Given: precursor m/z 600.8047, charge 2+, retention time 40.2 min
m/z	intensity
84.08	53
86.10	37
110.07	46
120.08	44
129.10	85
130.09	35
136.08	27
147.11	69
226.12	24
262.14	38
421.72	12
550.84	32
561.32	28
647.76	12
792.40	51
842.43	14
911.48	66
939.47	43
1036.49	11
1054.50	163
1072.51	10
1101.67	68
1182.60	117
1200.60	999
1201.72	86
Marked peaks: 84.08 -> imm. K-NH3 | 86.10 -> imm. L/I | 120.08 -> imm. F | 129.10 -> y1-H2O | 130.09 -> y1-NH3 | 136.08 -> imm. Y | 147.11 -> y1 | 262.14 -> y2 | 561.32 -> b5 | 792.40 -> b8 | 911.48 -> a9 | 939.47 -> b9 | 1036.49 -> b10-H2O | 1054.50 -> b10 | 1200.60 -> parent
Peptide candidates:
1. GRYLASGSFDK - 0.90
Calculated monoisotopic mass: 1199.5935 Da | Precursor error: +1.1 ppm | Share of listed intensity explained: 81% | Protein match: F-box-like/WD repeat-containing protein TBL1XR1 (TBL1XR1, Q9BZK7) | Protein positions: 454-464 | Taxon: Homo sapiens

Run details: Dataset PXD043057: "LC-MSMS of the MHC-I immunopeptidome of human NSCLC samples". The origin of the sample is Homo sapiens. The sample: material: lung tumor tissue; clinical group: non-small cell lung carcinoma; extract: MHC class I immunoprecipitation (W6/32), eluted peptides. The peptides went into the measurement without being digested by a protease. Instrument: orbitrap.